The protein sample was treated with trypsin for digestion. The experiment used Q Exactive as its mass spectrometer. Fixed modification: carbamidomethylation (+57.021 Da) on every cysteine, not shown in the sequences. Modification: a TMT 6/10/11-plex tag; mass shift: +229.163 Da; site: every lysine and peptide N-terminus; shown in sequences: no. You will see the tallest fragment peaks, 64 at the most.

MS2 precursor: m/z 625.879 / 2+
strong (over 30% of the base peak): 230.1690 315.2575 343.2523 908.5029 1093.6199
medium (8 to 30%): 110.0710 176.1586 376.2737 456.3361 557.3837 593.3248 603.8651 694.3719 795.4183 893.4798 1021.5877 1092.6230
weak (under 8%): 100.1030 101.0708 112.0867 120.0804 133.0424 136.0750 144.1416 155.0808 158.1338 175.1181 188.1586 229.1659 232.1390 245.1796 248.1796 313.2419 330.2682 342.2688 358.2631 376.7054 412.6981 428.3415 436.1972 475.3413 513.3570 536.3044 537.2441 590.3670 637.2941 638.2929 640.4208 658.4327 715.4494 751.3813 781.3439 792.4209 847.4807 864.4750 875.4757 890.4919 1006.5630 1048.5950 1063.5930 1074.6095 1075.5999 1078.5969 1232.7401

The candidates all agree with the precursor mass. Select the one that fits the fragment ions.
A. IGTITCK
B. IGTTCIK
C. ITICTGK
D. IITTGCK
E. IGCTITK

IITTGCK, listed as D. How many b and y ions does each candidate match? 6 for A, 4 for B, 6 for C, 12 for D and 4 for E.

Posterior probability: 0.99
Marked peaks:
376.27  y1 +K
536.30  y2 +C
593.32  y3 +G
694.37  y4 +T
795.42  y5 +T
908.50  y6 +I
343.25  b1 +I
456.34  b2 +I
557.38  b3 +T
658.43  b4 +T
715.45  b5 +G
875.48  b6 +C
358.26  y1-H2O
890.49  y6-H2O
640.42  b4-H2O
315.26  a1
428.34  a2
847.48  a6
133.04  imm. C(cam)
230.17  whole tag